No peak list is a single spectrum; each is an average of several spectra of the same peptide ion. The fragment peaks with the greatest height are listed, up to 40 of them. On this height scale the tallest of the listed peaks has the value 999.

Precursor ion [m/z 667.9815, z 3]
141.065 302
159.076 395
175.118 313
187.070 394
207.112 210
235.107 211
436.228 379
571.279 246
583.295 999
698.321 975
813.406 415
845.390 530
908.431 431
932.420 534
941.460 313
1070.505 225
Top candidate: GELDRIEQESFDFFNR
ID confidence: confident
Other candidates: none in contention
Mods: none
Source protein: Thymidylate kinase (tmk, P0A720)
Position in protein: 154-169
Protein's organism: Escherichia coli
Residues the ladder does not order: G1-E2, L3-R5, I6-E7, F14-N15
Peak labels: 159.076 = a2 | 175.118 = y1 | 187.070 = b2 | 207.112 = int. SF-CO | 235.107 = int. SF | 436.228 = y3 | 571.279 = b5 | 583.295 = y4 | 698.321 = y5 | 813.406 = b7 | 845.390 = y6 | 908.431 = y14 2+ | 932.420 = y7 | 941.460 = b8 | 1070.505 = b9

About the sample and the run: Origin (species): Escherichia coli. Fragmentation | HCD.